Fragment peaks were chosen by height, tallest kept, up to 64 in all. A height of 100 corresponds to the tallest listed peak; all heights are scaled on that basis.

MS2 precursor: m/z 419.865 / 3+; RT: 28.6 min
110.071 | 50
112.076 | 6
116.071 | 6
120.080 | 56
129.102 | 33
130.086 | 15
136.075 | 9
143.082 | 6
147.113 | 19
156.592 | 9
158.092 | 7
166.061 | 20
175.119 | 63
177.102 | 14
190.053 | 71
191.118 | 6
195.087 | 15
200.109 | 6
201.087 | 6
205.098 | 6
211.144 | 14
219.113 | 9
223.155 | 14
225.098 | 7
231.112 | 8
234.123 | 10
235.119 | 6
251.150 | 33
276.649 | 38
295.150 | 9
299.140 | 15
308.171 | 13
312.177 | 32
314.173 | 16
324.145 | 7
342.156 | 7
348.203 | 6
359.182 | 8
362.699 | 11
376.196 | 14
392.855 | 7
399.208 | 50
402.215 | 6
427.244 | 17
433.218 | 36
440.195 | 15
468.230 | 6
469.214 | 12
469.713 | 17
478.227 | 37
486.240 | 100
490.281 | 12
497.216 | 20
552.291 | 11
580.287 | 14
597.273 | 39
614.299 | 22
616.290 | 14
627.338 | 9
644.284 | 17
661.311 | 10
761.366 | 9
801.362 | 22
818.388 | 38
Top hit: (ac)-M(ox)IHGFQSSHR
Certainty: 0.99
Modifications: acetylation on the N-terminus and oxidation on M1
Chemical formula: C53H80N18O16S
Theoretical neutral mass: 1256.5720 Da
Bonds covered: 9 of 9
Peak assignments:
175.119: y1
312.177: y2
156.592: y2^2
399.208: y3
200.109: y3^2
486.240: y4
614.299: y5
761.366: y6
818.388: y7
478.227: y8^2
190.053: b1
440.195: b3
497.216: b4
644.284: b5
158.092: y1-17
295.150: y2-17
468.230: y4-18
469.214: y4-17
597.273: y5-17
299.140: y5-17^2
801.362: y7-17
469.713: y8-17^2
376.196: b3-64
433.218: b4-64
580.287: b5-64
616.290: a5
177.102: int. GF-28
195.087: int. HG
205.098: int. GF
223.155: int. IH-28
225.098: int. SH
251.150: int. IH
308.171: int. IHG
342.156: int. HGF
110.071: Imm-H
120.080: Imm-F

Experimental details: Species sampled: Homo sapiens. Sample details: clinical group: histologically normal; time: adult; material: ovary; extract: basic reversed-phase peptide fractionation; method: basic reversed-phase fractionation, LTQ Orbitrap Elite; fraction: 15. Proteins were cut into peptides with trypsin. For these spectra the fragmentation method was HCD.